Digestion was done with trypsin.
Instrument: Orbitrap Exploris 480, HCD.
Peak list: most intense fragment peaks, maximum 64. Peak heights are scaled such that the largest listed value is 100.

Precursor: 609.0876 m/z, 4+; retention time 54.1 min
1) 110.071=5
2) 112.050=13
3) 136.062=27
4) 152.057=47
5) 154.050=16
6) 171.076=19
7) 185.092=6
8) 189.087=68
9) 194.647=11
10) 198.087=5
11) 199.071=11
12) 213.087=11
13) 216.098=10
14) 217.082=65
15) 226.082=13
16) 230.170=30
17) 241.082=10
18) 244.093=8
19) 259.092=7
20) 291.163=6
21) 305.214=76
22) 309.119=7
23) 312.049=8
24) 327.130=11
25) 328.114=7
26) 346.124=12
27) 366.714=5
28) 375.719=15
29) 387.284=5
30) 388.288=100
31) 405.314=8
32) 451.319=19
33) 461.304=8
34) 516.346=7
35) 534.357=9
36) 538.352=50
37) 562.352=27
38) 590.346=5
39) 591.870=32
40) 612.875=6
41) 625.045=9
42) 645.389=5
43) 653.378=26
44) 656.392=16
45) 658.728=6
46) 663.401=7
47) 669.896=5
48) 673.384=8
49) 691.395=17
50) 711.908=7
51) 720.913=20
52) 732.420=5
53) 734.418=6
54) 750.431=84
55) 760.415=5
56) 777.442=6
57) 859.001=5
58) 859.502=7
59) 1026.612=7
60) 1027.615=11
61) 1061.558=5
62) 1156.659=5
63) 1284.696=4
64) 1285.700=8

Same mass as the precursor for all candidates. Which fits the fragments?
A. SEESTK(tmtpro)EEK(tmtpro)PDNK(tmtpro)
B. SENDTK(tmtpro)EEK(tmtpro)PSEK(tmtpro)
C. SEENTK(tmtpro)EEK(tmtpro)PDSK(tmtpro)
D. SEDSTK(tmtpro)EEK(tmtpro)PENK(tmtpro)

C
Looking at matched b and y ions, we get 6 for A, 3 for B, 12 for C and 2 for D.

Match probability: 99%
Labelled peaks:
185.092: internal PD-CO
189.087: a2
198.087: internal NT-H2O
199.071: b2-H2O
213.087: internal PD
216.098: internal NT
217.082: b2
226.082: internal EN-H2O
241.082: internal EE-H2O
244.093: internal EN
259.092: internal EE
305.214: whole tag
328.114: b3-H2O
346.124: b3
366.714: y4-H2O^2
375.719: y4^2
451.319: y1
516.346: internal TK(tmtpro)-H2O
534.357: internal TK(tmtpro)
538.352: y2
562.352: internal K(tmtpro)E
591.870: y5^2
625.045: y8^3
645.389: internal K(tmtpro)PD
653.378: y3
656.392: y6^2
658.728: y9^3
663.401: internal TK(tmtpro)E
673.384: internal K(tmtpro)EE-H2O
691.395: internal K(tmtpro)EE
711.908: y7-H2O^2
720.913: y7^2
732.420: y4-H2O
750.431: y4
777.442: internal ENTK(tmtpro)